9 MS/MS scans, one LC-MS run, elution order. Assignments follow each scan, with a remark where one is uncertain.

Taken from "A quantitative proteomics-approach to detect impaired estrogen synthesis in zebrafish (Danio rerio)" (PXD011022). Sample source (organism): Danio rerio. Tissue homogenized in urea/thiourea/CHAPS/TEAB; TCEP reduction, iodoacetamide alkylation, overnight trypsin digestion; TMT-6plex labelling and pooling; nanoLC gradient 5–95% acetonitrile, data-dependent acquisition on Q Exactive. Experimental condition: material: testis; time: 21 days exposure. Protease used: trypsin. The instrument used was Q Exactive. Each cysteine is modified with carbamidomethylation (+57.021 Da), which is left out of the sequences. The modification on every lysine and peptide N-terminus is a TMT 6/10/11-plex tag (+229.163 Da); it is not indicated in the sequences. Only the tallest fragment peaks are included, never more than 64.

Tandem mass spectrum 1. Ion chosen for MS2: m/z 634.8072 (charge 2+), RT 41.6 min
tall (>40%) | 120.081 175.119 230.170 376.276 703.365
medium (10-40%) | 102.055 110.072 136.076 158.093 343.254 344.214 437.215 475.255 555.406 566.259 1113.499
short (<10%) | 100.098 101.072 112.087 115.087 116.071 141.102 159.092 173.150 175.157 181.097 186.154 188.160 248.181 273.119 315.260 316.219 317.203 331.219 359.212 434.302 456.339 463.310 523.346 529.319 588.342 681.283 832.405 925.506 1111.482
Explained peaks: 175.119: y1 +R | 437.215: y3 +FD | 566.259: y4 +E | 681.283: y5 +D | 344.214: b1 +N | 475.255: b2 +M | 588.342: b3 +L | 703.365: b4 +D | 832.405: b5 +E | 158.093: y1-NH3 | 273.119: y2-NH3 | 316.219: a1 | 102.055: E immonium | 112.087: R-NH3 immonium | 120.081: F immonium | 230.170: tag ion
Peptide call: NMLDEFDR [very high]
Formula: C51[13C]4H86N13[15N]O18S; Matched intensity: 58%; Backbone bonds with an ion: 6 of 7

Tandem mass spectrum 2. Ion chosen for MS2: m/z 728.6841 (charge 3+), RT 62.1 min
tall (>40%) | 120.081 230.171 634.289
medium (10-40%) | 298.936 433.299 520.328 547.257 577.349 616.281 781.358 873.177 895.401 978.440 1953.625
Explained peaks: 433.299: y2 +GK | 520.328: y3 +S | 577.349: y4 +G | 547.257: b3 +SDD | 634.289: b4 +S | 781.358: b5 +F | 895.401: b6 +N | 616.281: b4-H2O | 978.440: b7-H2O | 120.081: F immonium | 230.171: tag ion
Peptide call: SDDSFNTFFSETGSGK [high]
Formula: C90[13C]8H144N20[15N]2O34; Matched intensity: 89%; Backbone bonds with an ion: 7 of 15

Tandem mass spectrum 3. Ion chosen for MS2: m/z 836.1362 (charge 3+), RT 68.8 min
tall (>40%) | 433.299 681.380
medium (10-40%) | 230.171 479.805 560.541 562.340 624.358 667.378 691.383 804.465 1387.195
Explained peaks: 433.299: y2 +GK | 562.340: y3 +E | 691.383: y4 +E | 804.465: y5 +L | 479.805: b4^2 | 624.358: b7^2 +MTG | 681.380: b8^2 +N | 230.171: tag ion
Peptide call: KLEEMTGNVELLEEGK [high]
Formula: C101[13C]12H191N22[15N]3O35S; Matched intensity: 83%; Backbone bonds with an ion: 7 of 15

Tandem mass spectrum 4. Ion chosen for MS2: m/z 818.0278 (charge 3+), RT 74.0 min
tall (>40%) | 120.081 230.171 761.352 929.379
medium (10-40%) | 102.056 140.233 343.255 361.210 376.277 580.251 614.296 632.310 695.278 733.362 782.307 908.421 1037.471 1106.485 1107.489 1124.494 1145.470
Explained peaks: 580.251: y5 | 695.278: y6 +D | 782.307: y7 +S | 929.379: y8 +F | 632.310: b4 | 761.352: b5 +E | 908.421: b6 +F | 1037.471: b7 +E | 1124.494: b8 +S | 614.296: b4-H2O | 1106.485: b8-H2O | 733.362: a5 | 102.056: E immonium | 120.081: F immonium | 230.171: tag ion | 1107.489: b8-H2O M+1
Peptide call: SGEEEFESLASQFSDCSSAR [high]
Formula: C98[13C]4H155N26[15N]O41S; Matched intensity: 84%; Backbone bonds with an ion: 9 of 19

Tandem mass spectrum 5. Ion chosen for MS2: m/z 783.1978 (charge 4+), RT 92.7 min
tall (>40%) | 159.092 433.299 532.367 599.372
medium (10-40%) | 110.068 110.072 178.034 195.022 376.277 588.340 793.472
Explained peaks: 376.277: y1 +K | 433.299: y2 +G | 532.367: y3 +V | 599.372: b4 | 793.472: b6 +PP | 110.072: H immonium | 159.092: W immonium
Peptide call: AALNPPALAVLSHTPSGATQTIAWVGK [low]

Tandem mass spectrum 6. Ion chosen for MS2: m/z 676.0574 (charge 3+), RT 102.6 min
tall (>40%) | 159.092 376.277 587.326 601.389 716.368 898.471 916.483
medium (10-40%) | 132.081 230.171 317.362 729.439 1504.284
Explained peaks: 376.277: y1 +K | 601.389: y3 +PQ | 587.326: b3 +ELD | 716.368: b4 +E | 916.483: b6 +IS | 898.471: b6-H2O | 159.092: W immonium | 230.171: tag ion
Peptide call: ELDEISLWPLPQK [high]
Formula: C89[13C]8H154N18[15N]2O26; Matched intensity: 89%; Backbone bonds with an ion: 5 of 12

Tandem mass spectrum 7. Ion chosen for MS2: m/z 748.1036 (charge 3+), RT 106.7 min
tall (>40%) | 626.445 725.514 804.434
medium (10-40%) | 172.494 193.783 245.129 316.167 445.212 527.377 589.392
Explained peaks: 804.434: y5 | 527.377: b3 +ALI | 626.445: b4 +V | 725.514: b5 +V | 245.129: internal PF | 316.167: internal PFA | 445.212: internal PFAE
Peptide call: ALIVVPFAEGVIPDESK [high]
Formula: C99[13C]8H174N20[15N]2O29; Matched intensity: 89%; Backbone bonds with an ion: 4 of 16

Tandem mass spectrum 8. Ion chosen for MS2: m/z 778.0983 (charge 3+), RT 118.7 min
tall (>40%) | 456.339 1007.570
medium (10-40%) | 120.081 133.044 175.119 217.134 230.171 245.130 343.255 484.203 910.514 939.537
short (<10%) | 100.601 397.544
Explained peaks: 175.119: y1 +R | 910.514: y7 | 1007.570: y8 +P | 343.255: b1 +I | 456.339: b2 +L | 939.537: b7 | 217.134: internal PF-CO | 245.130: internal PF | 484.203: internal PPSSD | 120.081: F immonium | 133.044: C(cam) immonium | 230.171: tag ion
Peptide call: ILPPSSDLCIPFYNVVLR [high]
Formula: C106[13C]4H175N24[15N]O28S; Matched intensity: 96%; Backbone bonds with an ion: 6 of 17

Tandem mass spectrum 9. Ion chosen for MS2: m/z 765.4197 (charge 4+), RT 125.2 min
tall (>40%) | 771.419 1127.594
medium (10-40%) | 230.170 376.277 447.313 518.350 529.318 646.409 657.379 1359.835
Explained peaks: 376.277: y1 +K | 447.313: y2 +A | 518.350: y3 +A | 646.409: y4 +Q | 529.318: b3 +AEV | 657.379: b4 +Q | 771.419: b5 +N | 1127.594: b9 | 230.170: tag ion
Peptide call: AEVQNLGGELVVSGLDSAMSLIQAAK [high]
Formula: C127[13C]8H230N32[15N]2O43S; Matched intensity: 94%; Backbone bonds with an ion: 8 of 25